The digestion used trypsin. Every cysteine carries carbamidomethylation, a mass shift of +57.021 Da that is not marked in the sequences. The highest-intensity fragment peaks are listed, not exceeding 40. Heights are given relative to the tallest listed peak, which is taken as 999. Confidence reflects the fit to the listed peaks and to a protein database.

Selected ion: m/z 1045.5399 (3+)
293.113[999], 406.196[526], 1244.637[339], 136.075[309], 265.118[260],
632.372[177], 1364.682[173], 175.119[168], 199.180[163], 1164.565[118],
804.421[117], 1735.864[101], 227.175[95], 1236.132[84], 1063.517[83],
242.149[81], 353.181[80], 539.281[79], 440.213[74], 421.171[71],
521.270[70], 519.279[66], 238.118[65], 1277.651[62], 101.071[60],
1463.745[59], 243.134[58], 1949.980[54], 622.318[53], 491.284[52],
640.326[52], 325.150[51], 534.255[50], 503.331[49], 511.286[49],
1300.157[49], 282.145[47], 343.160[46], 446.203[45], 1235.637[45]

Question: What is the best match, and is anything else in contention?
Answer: {"YELIQPPSASVTLGNTVSLTCVGDELSKR": 0.99}

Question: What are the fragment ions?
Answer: y1 (175.119), y4 (503.331), y5 (632.372), y7 (804.421), y9 (1063.517), y10 (1164.565), y11 (1277.651), y12 (1364.682), y13 (1463.745), y16 (1735.864), y18 (1949.980), y24(2+) (1244.637), b2 (293.113), b3 (406.196), b4 (519.279), y24-H2O(2+) (1235.637), y24-NH3(2+) (1236.132), y25-NH3(2+) (1300.157), a2 (265.118), a4 (491.284), int LI-CO (199.180), int LI (227.175), int IQ (242.149), int EL (243.134), int PPS (282.145), int PSAS (343.160), int PPSA (353.181), int PPSAS (440.213), int PPSASV (539.281), immonium Q (101.071), immonium Y (136.075)

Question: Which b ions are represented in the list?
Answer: b2, b3 and b4.

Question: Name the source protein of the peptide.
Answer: Ig-like domain-containing protein (A0ABK0M0X0), residues 2 to 30.

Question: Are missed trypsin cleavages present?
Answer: 1: after K28.

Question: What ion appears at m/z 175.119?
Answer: The peak at m/z 175.119 belongs to y1, i.e. the last residue (R), charge 1+.